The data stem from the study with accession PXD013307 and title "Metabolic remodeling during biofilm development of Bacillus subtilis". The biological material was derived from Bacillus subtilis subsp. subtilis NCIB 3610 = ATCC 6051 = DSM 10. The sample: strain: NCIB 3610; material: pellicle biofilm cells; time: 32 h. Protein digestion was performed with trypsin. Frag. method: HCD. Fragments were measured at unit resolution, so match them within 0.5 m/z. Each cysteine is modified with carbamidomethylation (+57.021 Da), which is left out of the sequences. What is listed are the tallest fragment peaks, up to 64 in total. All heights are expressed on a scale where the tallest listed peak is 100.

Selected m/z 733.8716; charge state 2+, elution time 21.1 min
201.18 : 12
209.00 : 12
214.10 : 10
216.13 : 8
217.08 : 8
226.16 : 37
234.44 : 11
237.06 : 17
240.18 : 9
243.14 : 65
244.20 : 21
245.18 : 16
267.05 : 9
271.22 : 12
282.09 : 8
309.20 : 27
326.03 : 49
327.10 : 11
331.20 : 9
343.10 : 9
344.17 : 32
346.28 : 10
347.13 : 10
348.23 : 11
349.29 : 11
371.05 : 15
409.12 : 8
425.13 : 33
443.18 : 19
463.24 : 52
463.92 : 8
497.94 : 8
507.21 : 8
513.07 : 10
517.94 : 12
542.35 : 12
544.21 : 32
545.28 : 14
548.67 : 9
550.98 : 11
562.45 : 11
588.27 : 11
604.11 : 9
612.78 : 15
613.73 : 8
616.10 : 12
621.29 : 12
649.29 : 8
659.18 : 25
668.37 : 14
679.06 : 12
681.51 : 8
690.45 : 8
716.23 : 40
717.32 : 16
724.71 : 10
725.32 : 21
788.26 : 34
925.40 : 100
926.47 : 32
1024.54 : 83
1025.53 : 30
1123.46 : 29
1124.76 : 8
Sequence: NQTVVHEDNAAIR, 99%
Mods: none
Formula: C60H99N21O22
Intensity explained: 58%
Bonds covered: 7 of 12
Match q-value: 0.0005
From protein: Large ribosomal subunit protein uL30 (rpmD, P19947)
Peptide ends: one end was not made by the enzyme
Residues the ladder does not order: N1-Q2, N9-R13
What each peak is:
201.18 : 12 <none>
209.00 : 12 <none>
214.10 : 10 <none>
216.13 : 8 <none>
217.08 : 8 <none>
226.16 : 37 <b2-NH3>
234.44 : 11 <none>
237.06 : 17 <none>
240.18 : 9 <none>
243.14 : 65 <b2>
244.20 : 21 <none>
245.18 : 16 <none>
267.05 : 9 <none>
271.22 : 12 <y2-NH3>
282.09 : 8 <none>
309.20 : 27 <none>
326.03 : 49 <b3-H2O>
327.10 : 11 <none>
331.20 : 9 <none>
343.10 : 9 <none>
344.17 : 32 <b3>
346.28 : 10 <none>
347.13 : 10 <none>
348.23 : 11 <none>
349.29 : 11 <none>
371.05 : 15 <none>
409.12 : 8 <none>
425.13 : 33 <b4-H2O>
443.18 : 19 <b4>
463.24 : 52 <y8++>
463.92 : 8 <none>
497.94 : 8 <none>
507.21 : 8 <none>
513.07 : 10 <none>
517.94 : 12 <none>
542.35 : 12 <b5>
544.21 : 32 <y5>
545.28 : 14 <y5 M+1>
548.67 : 9 <none>
550.98 : 11 <none>
562.45 : 11 <y10++>
588.27 : 11 <none>
604.11 : 9 <none>
612.78 : 15 <y11++>
613.73 : 8 <none>
616.10 : 12 <none>
621.29 : 12 <none>
649.29 : 8 <none>
659.18 : 25 <y6>
668.37 : 14 <none>
679.06 : 12 <none>
681.51 : 8 <none>
690.45 : 8 <none>
716.23 : 40 <none>
717.32 : 16 <none>
724.71 : 10 <parent-H2O++>
725.32 : 21 <none>
788.26 : 34 <y7>
925.40 : 100 <y8>
926.47 : 32 <y8 M+1>
1024.54 : 83 <y9>
1025.53 : 30 <y9 M+1>
1123.46 : 29 <y10>
1124.76 : 8 <none>